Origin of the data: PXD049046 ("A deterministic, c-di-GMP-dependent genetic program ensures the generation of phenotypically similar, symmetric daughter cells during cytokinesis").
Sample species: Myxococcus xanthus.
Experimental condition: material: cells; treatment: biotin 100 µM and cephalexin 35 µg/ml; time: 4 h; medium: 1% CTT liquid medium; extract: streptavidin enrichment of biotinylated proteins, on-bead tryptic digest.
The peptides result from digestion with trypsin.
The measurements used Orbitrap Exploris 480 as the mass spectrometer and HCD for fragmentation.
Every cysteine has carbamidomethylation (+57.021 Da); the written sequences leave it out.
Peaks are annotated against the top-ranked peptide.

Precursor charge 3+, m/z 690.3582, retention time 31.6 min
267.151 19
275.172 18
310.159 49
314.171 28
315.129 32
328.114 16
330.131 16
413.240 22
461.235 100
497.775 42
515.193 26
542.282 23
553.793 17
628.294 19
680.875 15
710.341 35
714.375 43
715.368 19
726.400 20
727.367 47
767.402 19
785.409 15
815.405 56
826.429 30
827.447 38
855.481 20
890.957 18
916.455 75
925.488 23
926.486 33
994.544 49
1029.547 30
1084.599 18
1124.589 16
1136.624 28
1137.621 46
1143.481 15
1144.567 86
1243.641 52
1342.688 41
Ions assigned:
* 275.172 = y2
* 314.171 = internal-AEL
* 315.129 = b3
* 330.131 = internal-EAE
* 413.240 = internal-AELV
* 461.235 = y4
* 628.294 = b6
* 710.341 = b7-NH3
* 727.367 = b7
* 815.405 = y5
* 826.429 = b8
* 916.455 = y6
* 925.488 = b9
* 1029.547 = y7
* 1144.567 = y8
* 1243.641 = y9
* 1342.688 = y10
Proposed peptide: GQEAELVVVDLTK[Biotin]GEQK - very likely
Molecular formula: C89H149N23O31S | Monoisotopic mass: 2068.0511 Da | Precursor mass error: +0.8 ppm | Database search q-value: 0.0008 | Protein's organism: Myxococcus xanthus | Measured neutral mass: 2068.053 Da | Residues the ladder does not order: G1-E3, A4-L6, G14-E15, Q16-K17